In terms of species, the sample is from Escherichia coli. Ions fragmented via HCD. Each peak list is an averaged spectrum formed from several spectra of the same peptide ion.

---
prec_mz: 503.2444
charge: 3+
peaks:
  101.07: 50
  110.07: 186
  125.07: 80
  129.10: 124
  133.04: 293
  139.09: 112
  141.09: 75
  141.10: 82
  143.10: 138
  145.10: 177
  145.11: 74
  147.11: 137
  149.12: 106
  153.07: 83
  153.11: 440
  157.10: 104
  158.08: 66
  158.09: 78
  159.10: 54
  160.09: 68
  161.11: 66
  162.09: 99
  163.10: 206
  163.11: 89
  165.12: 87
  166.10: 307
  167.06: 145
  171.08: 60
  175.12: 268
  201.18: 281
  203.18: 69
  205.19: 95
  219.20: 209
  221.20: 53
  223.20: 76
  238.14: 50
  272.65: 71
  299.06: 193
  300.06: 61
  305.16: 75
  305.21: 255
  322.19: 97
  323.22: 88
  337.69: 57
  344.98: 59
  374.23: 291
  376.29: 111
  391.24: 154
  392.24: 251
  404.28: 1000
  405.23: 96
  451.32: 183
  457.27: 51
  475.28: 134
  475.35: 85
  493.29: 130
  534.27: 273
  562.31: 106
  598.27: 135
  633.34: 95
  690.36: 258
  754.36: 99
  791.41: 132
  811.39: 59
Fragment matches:
ion	m/z
y1	175.12
y2	322.19
y4	598.27
b1	392.24
b2	493.29
b4	754.36
b5	811.39
y1-NH3	158.09
y2-NH3	305.16
y3-CH4SO	405.23
y4-CH4SO	534.27
y5-CH4SO	633.34
y6-CH4SO	690.36
y7-CH4SO	791.41
b2-H2O	475.28
imm(C(cam))	133.04
intact tag	305.21
Rank 1: (itraq8)-STC(cam)TGVEM(ox)FR
How sure: fairly confident, 90%
Modifications: an iTRAQ 8-plex tag on the N-terminus, carbamidomethylation on C3 and oxidation on M8; Molecular formula: C55[13C]7H102N17[15N]O21S2; Explained intensity: 29%